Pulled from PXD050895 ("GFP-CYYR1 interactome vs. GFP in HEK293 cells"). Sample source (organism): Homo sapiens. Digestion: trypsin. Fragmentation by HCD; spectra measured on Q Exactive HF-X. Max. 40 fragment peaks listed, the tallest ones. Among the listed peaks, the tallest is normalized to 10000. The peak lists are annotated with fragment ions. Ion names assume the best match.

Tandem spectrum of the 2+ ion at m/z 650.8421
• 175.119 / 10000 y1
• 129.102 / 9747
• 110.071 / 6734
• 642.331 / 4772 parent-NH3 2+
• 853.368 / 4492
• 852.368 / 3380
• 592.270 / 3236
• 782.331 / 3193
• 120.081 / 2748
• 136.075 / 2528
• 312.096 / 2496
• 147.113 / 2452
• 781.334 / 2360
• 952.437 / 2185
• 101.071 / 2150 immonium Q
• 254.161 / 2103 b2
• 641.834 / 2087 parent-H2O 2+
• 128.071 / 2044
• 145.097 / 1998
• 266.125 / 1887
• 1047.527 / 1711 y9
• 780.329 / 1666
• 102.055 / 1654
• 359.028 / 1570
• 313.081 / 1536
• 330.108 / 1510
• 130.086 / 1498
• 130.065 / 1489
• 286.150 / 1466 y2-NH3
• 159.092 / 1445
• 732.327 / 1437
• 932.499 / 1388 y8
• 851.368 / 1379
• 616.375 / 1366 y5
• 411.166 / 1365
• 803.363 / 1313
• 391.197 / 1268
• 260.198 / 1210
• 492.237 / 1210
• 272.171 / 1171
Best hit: PRDNMASLIQR (confidence 0.90)
Mods: none
Formula: C53H93N19O17S
Calculated monoisotopic mass: 1299.6718 Da
Precursor mass error: -1.6 ppm
Cleavages seen: 4 of 10
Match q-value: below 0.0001
Measured neutral mass: 1299.670 Da
Order not shown by the fragments: P1-R2, N4-A6, S7-Q10